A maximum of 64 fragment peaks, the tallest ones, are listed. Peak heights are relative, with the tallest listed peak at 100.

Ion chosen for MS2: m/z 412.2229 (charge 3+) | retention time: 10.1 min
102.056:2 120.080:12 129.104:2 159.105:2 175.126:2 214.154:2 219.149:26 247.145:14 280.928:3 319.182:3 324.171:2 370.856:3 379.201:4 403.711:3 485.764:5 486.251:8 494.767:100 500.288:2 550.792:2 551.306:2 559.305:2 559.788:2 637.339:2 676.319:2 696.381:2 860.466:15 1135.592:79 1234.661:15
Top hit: VFQGERELTR (prob. 0.85)
Elemental formula: C53H87N17O17
Theoretical neutral mass: 1233.6466 Da
Precursor error: +0.2 ppm
Explained intensity: 90%
Bond coverage: 3 of 9
Annotated peaks:
m/z 860.47: y7
m/z 494.77: y8 2+
m/z 1135.59: y9
m/z 379.20: y9 3+
m/z 247.15: b2
m/z 500.29: y4-H2O
m/z 485.76: y8-H2O 2+
m/z 486.25: y8-NH3 2+
m/z 559.79: y9-NH3 2+
m/z 219.15: a2
m/z 1234.66: precursor
m/z 102.06: immonium E
m/z 120.08: immonium F

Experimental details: Experimental condition: organism: Schwanniomyces etchellsii; strain: CECT 11406; material: yeast cells. Protease for the digest: trypsin. Measured on TripleTOF 6600+.